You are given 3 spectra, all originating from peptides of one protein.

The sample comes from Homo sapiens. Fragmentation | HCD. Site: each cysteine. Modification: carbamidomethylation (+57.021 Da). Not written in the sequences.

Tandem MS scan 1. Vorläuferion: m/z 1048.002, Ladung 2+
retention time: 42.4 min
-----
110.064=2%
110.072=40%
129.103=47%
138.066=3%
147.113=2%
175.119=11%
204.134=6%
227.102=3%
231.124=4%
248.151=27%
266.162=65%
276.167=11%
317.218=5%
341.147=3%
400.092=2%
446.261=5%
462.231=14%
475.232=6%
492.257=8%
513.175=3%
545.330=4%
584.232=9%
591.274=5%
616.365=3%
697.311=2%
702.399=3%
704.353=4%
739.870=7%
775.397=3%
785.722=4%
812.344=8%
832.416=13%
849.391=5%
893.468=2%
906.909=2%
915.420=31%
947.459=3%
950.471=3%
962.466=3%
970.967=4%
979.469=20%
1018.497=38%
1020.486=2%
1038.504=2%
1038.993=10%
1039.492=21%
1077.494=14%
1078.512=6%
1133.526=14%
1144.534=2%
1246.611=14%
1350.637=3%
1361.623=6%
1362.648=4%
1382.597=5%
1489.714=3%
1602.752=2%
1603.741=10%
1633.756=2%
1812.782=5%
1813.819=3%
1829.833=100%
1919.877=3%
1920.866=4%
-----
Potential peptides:
* HKPENQDIDWGALEGETR | firm, 99%
Interpreted peaks:
| m/z | ion |
|---|---|
| 110.072 | imm H |
| 175.119 | y1 |
| 227.102 | int(PE) |
| 248.151 | b2-H2O |
| 266.162 | b2 |
| 276.167 | y2 |
| 341.147 | int(PEN) |
| 462.231 | y4 |
| 475.232 | b4-NH3 |
| 492.257 | b4 |
| 584.232 | int(PENQD) |
| 591.274 | y5 |
| 704.353 | y6 |
| 775.397 | y7 |
| 832.416 | y8 |
| 849.391 | b7 |
| 906.909 | y16-NH3²⁺ |
| 915.420 | y16²⁺ |
| 962.466 | b8 |
| 979.469 | y17²⁺ |
| 1018.497 | y9 |
| 1038.993 | p-H2O²⁺ |
| 1039.492 | p-NH3²⁺ |
| 1077.494 | b9 |
| 1133.526 | y10 |
| 1246.611 | y11 |
| 1361.623 | y12 |
| 1603.741 | y14 |
| 1633.756 | b14 |
| 1829.833 | y16 |
| 1920.866 | b17 |

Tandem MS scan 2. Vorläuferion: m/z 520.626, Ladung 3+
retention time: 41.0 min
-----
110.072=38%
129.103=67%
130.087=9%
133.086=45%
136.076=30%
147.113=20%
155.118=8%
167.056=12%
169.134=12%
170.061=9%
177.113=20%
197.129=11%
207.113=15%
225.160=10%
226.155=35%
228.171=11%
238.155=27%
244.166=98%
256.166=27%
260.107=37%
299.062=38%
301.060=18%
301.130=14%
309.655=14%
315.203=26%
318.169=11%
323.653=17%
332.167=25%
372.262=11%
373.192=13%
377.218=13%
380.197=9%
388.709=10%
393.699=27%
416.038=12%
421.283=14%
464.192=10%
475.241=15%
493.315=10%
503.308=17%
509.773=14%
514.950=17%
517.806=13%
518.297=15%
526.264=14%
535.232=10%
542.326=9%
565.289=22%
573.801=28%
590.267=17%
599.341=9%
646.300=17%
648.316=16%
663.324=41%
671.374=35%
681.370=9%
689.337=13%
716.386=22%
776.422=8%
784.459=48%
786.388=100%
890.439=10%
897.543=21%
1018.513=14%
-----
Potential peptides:
* KAYYHLLEQVAPK | firm, 99%
Interpreted peaks:
| m/z | ion |
|---|---|
| 110.072 | imm H |
| 129.103 | y1-H2O |
| 130.087 | y1-NH3 |
| 136.076 | imm Y |
| 147.113 | y1 |
| 226.155 | y2-H2O |
| 244.166 | y2 |
| 301.130 | int(YH) |
| 315.203 | y3 |
| 323.653 | b5-NH3²⁺ |
| 332.167 | b5²⁺ |
| 380.197 | b6-NH3²⁺ |
| 388.709 | b6²⁺ |
| 464.192 | int(YYH) |
| 509.773 | b8²⁺ |
| 514.950 | p-NH3³⁺ |
| 517.806 | y9²⁺ |
| 526.264 | b4 |
| 535.232 | int(AYYH) |
| 542.326 | y5 |
| 565.289 | b9-NH3²⁺ |
| 573.801 | b9²⁺ |
| 599.341 | y10²⁺ |
| 646.300 | b5-NH3 |
| 663.324 | b5 |
| 671.374 | y6 |
| 716.386 | y12²⁺ |
| 784.459 | y7 |
| 897.543 | y8 |

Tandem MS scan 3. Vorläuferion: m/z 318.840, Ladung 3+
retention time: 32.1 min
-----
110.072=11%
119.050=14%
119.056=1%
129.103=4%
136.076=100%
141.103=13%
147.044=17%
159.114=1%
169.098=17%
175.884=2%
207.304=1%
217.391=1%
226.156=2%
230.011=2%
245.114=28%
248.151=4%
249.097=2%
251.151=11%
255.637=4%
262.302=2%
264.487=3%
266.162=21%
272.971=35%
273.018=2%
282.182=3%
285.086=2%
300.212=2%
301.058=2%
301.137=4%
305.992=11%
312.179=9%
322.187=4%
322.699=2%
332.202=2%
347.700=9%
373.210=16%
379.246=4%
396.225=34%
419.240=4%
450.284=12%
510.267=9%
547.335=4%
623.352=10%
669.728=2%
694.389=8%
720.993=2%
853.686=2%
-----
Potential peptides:
* YPALHKPE | firm, 99%
Interpreted peaks:
| m/z | ion |
|---|---|
| 110.072 | imm H |
| 136.076 | imm Y |
| 141.103 | int(PA-CO) |
| 169.098 | int(PA) |
| 226.156 | int(KP) |
| 245.114 | y2 |
| 251.151 | int(LH) |
| 255.637 | y4²⁺ |
| 264.487 | y7³⁺ |
| 266.162 | int(HK) |
| 282.182 | int(PAL) |
| 312.179 | y5²⁺ |
| 322.187 | int(ALH) |
| 347.700 | y6²⁺ |
| 373.210 | y3 |
| 379.246 | int(LHK) |
| 396.225 | y7²⁺ |
| 419.240 | int(PALH) |
| 450.284 | int(ALHK) |
| 510.267 | y4 |
| 547.335 | int(PALHK) |
| 623.352 | y5 |
| 694.389 | y6 |

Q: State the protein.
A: Plastin-2 (LCP1, P13796).

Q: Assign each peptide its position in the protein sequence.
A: KAYYHLLEQVAPK (297-309), YPALHKPE (374-381), HKPENQDIDWGALEGETR (378-395).

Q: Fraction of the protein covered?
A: In residues: 35 of 627, or 6%.